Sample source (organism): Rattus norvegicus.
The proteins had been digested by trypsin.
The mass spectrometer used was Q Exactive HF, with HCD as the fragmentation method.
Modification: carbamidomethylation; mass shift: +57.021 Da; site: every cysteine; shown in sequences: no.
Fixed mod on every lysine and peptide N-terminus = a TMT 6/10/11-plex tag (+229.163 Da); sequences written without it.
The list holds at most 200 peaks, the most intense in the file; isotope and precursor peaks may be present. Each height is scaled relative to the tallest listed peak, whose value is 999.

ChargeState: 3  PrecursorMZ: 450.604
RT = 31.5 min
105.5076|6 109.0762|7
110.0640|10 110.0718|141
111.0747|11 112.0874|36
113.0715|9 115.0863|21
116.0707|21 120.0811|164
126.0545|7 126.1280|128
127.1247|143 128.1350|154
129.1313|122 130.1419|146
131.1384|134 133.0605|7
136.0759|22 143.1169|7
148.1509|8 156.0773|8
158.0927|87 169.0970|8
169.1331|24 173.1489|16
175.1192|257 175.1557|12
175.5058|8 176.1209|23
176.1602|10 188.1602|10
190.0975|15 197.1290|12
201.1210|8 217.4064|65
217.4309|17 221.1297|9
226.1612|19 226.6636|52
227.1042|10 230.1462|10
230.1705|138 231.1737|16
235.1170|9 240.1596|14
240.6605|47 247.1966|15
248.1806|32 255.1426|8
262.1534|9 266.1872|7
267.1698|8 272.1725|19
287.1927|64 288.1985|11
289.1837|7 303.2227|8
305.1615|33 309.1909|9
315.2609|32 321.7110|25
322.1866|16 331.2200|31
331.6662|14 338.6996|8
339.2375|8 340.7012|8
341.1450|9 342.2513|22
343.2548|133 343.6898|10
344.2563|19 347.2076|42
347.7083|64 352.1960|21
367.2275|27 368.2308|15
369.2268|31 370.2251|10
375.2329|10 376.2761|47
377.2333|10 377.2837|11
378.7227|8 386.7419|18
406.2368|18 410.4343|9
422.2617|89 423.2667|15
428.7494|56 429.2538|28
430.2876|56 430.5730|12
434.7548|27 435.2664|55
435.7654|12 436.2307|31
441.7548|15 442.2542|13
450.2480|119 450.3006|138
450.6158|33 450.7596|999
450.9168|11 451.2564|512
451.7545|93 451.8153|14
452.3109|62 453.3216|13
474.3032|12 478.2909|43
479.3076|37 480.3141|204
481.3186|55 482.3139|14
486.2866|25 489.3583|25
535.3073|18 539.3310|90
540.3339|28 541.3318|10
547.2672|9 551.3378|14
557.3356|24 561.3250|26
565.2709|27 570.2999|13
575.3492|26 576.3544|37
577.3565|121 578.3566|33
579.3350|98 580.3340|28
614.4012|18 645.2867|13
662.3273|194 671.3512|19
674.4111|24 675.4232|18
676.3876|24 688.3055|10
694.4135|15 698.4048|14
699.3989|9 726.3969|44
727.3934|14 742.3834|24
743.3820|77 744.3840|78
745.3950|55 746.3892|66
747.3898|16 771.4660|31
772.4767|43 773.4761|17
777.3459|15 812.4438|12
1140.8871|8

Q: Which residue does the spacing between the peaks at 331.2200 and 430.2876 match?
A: The residue mass of valine (V) is 99.0684, which matches the gap of 99.0676.

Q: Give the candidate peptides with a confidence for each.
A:
  TVFPHGLPPR (high, 99%)

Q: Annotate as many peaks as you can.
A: 175.1192 y1 +R | 272.1725 y2 +P | 369.2268 y3 +P | 482.3139 y4 +L | 539.3310 y5 +G | 676.3876 y6 +H | 338.6996 y6++ | 331.2200 b1 +T | 430.2876 b2 +V | 577.3565 b3 +F | 674.4111 b4 +P | 406.2368 b5++ +H | 434.7548 b6++ +G | 158.0927 y1-NH3 | 255.1426 y2-NH3 | 352.1960 y3-NH3 | 579.3350 b9-H2O++ | 303.2227 a1 | 110.0718 imm. H | 112.0874 imm. R-NH3 | 120.0811 imm. F | 230.1705 tag ion | 126.1280 tag reporter | 127.1247 tag reporter | 128.1350 tag reporter | 129.1313 tag reporter | 130.1419 tag reporter | 131.1384 tag reporter | 111.0747 imm. H 13C | 176.1209 y1 13C | 231.1737 tag ion 13C | 540.3339 y5 13C | 578.3566 b3 13C

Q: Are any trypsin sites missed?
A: None were missed.

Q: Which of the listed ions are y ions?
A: y1, y2, y3, y4, y5 and y6.

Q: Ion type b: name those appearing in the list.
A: b1, b2, b3, b4, b5 and b6.

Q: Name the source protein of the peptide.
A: Small ribosomal subunit protein mS29 (Dap3, A0A0G2K264), residues 75 to 84.